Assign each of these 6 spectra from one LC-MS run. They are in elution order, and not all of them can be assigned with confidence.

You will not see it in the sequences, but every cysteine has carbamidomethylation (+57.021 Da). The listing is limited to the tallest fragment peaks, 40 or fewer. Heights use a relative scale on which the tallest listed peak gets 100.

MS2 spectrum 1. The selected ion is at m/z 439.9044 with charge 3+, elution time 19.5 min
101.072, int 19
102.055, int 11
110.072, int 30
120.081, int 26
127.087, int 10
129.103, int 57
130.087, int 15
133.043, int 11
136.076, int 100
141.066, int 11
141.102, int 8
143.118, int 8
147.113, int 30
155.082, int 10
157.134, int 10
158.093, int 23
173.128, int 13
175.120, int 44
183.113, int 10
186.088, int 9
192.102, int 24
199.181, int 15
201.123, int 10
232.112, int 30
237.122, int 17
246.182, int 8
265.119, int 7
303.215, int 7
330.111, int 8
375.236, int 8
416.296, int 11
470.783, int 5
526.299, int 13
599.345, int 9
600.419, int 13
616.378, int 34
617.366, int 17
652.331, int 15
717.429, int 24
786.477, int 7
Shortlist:
1. NAQAM(+15.99)ADALLKR (confident)
Modified residues: oxidation on M5; Precursor error: +3.3 ppm; Share of listed intensity explained: 18%; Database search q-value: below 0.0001; Precursor neutral mass: 1316.691 Da; Residues the ladder does not order: N1-A2, Q3-M5, A6-D7, A8-L9
Peak identities: 101.07 Q immonium; 158.09 a2; 175.12 y1; 186.09 b2; 303.22 y2; 416.30 y3; 600.42 y5; 786.48 y7

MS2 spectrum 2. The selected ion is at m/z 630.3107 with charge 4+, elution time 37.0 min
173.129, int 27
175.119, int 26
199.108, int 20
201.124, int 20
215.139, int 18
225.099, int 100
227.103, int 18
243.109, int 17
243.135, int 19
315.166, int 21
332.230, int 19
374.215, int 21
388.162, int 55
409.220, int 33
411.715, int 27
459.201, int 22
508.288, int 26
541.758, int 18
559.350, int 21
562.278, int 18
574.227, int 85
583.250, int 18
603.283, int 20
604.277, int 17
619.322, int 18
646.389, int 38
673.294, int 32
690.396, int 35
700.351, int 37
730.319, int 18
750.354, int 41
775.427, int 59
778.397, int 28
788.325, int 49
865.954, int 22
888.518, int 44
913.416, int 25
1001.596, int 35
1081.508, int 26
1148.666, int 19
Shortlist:
1. SHYADVDPENQNFLLESNLGKK (confident)
Modified residues: none; Precursor error: +0.0 ppm; Share of listed intensity explained: 62%; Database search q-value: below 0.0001; Precursor neutral mass: 2517.214 Da; Residues the ladder does not order: S1-H2, P8-N12, N18-L19, G20-K22
Peak identities: 199.11 int PE-CO; 215.14 int LE-CO; 225.10 b2; 227.10 int PE; 243.11 int NQ; 243.14 int LE; 315.17 int SNL; 332.23 y3; 388.16 b3; 459.20 b4; 559.35 y5; 574.23 b5; 583.25 int PENQN; 646.39 y6; 673.29 b6; 730.32 int PENQNF; 775.43 y7; 788.33 b7; 865.95 y15++; 888.52 y8; 1001.60 y9; 1148.67 y10

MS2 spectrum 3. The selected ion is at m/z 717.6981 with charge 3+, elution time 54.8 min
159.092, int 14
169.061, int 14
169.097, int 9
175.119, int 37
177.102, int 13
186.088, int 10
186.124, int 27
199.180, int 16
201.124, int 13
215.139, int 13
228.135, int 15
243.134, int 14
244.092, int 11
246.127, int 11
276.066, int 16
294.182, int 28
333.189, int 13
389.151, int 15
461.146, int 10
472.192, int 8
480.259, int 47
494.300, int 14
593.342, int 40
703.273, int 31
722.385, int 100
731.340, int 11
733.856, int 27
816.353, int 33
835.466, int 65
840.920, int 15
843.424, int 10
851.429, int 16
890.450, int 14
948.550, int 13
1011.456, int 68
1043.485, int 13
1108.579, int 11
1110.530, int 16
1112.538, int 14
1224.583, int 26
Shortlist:
1. EAIKGAGTDEACLIEIFASR (fairly confident)
Modified residues: only the fixed ones; Precursor error: +2.2 ppm; Share of listed intensity explained: 39%; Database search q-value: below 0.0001; Precursor neutral mass: 2150.072 Da; Residues the ladder does not order: E1-D9, E10-A11, A18-S19
Peak identities: 175.12 y1; 186.09 int GAG; 333.19 y3; 480.26 y4; 593.34 y5; 722.39 y6; 835.47 y7; 843.42 b9; 948.55 y8; 1108.58 y9

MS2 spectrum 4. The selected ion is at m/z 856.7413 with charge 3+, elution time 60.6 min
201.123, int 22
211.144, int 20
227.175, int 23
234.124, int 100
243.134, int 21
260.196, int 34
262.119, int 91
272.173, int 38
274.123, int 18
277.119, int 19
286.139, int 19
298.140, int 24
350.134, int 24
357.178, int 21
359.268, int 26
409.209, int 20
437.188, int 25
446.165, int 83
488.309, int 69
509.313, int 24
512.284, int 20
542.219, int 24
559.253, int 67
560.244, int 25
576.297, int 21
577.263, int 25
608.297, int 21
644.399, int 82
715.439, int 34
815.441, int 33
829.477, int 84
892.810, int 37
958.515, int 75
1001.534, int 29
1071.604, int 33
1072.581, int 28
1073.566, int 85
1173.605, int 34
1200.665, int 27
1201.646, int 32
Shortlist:
1. NFDSLISSNCTEELENAGVEVLK (confident)
Modified residues: only the fixed ones; Precursor error: -1.6 ppm; Share of listed intensity explained: 62%; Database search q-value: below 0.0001; Precursor neutral mass: 2567.202 Da; Residues the ladder does not order: N1-F2, D3-L5, I6-E13, G18-V19, L22-K23
Peak identities: 201.12 int SL; 227.18 int LI; 234.12 a2; 243.13 int EL; 260.20 y2; 262.12 b2; 286.14 int GVE; 350.13 int FDS; 357.18 int LEN; 359.27 y3; 446.17 b4-H2O; 488.31 y4; 559.25 b5-H2O; 560.24 b5-NH3; 577.26 b5; 644.40 y6; 715.44 y7; 829.48 y8; 958.52 y9; 1071.60 y10

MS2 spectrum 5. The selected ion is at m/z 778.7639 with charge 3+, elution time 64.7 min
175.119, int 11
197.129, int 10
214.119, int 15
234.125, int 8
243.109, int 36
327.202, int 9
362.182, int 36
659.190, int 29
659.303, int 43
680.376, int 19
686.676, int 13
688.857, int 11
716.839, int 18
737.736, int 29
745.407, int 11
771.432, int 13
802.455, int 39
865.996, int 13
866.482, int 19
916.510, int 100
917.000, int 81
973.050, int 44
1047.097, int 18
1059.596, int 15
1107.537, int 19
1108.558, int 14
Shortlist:
1. GANFITQILLRPGASDLTGSFR (fairly confident)
Modified residues: none; Precursor error: +8.9 ppm; Share of listed intensity explained: 39%; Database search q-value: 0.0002; Precursor neutral mass: 2333.270 Da; Residues the ladder does not order: G1-N3, Q7-I8, L10-R11, P12-D16, L17-F21
Peak identities: 175.12 y1; 243.11 b3; 680.38 y6; 688.86 y13++; 745.41 y14++; 866.00 y16++; 916.51 y17++; 973.05 y18++; 1107.54 y11

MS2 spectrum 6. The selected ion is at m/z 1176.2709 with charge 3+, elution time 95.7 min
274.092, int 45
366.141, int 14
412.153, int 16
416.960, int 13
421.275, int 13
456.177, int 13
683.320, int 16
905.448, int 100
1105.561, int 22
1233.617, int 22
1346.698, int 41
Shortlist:
1. YTM(+15.99)WIPLYPLGCLSEAVAVIQSIPVFNESGR (tentative)
Precursor neutral mass: 3525.791 Da
Peak identities: 412.15 b3; 905.45 y8; 1105.56 y10; 1233.62 y11; 1346.70 y12

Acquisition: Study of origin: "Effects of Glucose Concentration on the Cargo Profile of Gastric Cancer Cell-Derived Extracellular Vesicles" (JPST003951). The origin of the sample is Mus musculus. The digestion used trypsin. The instrument was Q Exactive.